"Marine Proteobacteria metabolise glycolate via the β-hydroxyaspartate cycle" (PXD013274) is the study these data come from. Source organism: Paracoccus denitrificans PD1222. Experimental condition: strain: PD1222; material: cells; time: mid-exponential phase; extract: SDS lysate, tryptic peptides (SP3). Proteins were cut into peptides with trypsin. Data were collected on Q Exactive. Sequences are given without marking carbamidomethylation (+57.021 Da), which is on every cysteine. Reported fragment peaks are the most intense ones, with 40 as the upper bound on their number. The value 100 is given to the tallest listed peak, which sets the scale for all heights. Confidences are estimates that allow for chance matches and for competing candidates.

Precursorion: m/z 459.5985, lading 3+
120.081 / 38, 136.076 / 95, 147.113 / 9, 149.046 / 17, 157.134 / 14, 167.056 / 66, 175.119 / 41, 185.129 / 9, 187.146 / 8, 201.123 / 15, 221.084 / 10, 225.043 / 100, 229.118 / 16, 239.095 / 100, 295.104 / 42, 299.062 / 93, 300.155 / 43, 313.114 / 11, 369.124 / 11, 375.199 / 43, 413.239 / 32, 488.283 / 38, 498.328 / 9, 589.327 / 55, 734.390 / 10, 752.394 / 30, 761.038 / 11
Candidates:
#1 LDAILVYTLAER | 99%
Formula: C63H105N15O19 | Theoretical neutral mass: 1375.7711 Da | Error: +1.9 ppm | Bond coverage: 8 of 11 | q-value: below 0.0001 | Observed mass: 1375.774 Da
Peak labels: 136.076 [immonium Y], 589.327 [y5], 300.155 [b3], 375.199 [y3], 175.119 [y1], 488.283 [y4], 413.239 [b4], 752.394 [y6], 229.118 [b2], 201.123 [a2], 157.134 [int. AI-CO], 734.390 [y6-H2O], 185.129 [int. AI]